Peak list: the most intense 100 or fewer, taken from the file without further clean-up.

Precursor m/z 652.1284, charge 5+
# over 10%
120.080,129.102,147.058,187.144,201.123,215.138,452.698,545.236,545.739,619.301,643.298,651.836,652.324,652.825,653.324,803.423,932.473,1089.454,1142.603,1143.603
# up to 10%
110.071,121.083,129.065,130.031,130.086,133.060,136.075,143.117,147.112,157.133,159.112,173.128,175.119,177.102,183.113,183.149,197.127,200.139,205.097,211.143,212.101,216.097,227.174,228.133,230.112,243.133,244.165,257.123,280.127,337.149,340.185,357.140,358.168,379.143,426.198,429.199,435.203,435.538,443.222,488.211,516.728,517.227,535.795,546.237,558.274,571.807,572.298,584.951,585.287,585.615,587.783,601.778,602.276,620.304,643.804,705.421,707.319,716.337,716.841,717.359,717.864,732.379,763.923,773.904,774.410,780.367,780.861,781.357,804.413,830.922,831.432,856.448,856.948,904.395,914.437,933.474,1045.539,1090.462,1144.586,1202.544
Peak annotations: 147.112 is y1 +K | 619.301 is y5 | 732.379 is y6 +I | 803.423 is y7 +A | 932.473 is y8 +E | 1045.539 is y9 +L | 1142.603 is y10 +P | 571.807 is y10^2+ | 904.395 is b8 | 452.698 is b8^2+ | 488.211 is b9^2+ +A | 516.728 is b10^2+ +G | 1089.454 is b11 +G | 545.236 is b11^2+ | 1202.544 is b12 +I | 601.778 is b12^2+ | 435.203 is b13^3+ +T | 716.337 is b14^2+ +Q | 780.367 is b15^2+ +Q | 558.274 is b16^3+ +I | 129.102 is y1-H2O | 130.086 is y1-NH3 | 914.437 is y8-H2O | 358.168 is b3-H2O | 585.287 is b5-H2O | 643.298 is b13-H2O^2+ | 707.319 is b14-H2O^2+ | 212.101 is internal GAT-H2O | 228.133 is internal GGI | 230.112 is internal GAT | 340.185 is internal PLE | 110.071 is imm(H) | 435.538 is b13^3+ isotope | 517.227 is b10^2+ isotope | 545.739 is b11^2+ isotope | 546.237 is b11^2+ 2nd isotope | 602.276 is b12^2+ isotope | 620.304 is y5 isotope | 643.804 is b13-H2O^2+ isotope | 716.841 is b14^2+ isotope | 933.474 is y8 isotope | 1090.462 is b11 isotope | 1143.603 is y10 isotope
Shortlist: {"HTHVQDGEAGGITQQIGATNVPLEAINEQTK": "99%"}
Formula: C137H222N42O50 | Theoretical neutral mass: 3255.6120 Da | Mass error: -2.0 ppm | Share of listed intensity explained: 43% | Backbone bonds with an ion: 16 of 30 | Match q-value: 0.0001 | Neutral mass: 3255.606 Da | Order not fixed by the main ion series: H1-E8, G17-V21, N27-T30

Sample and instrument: The material is from Homo sapiens. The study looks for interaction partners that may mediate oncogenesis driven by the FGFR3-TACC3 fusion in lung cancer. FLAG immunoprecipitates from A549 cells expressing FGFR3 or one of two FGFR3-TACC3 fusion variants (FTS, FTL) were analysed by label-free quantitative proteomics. RIPA lysis, anti-FLAG M2 bead immunoprecipitation, FASP trypsin digestion; nanoLC (C18, 60 min gradient) on Orbitrap Exploris 480 with FAIMS (-40/-60 V), DDA HCD, label-free. Recorded for this sample: strain: A549; material: cell lysate immunoprecipitate; genotype: FGFR3 overexpression; extract: anti-FLAG immunoprecipitation. The digesting enzyme was trypsin. Which instrument and fragmentation? Orbitrap Exploris 480 and HCD.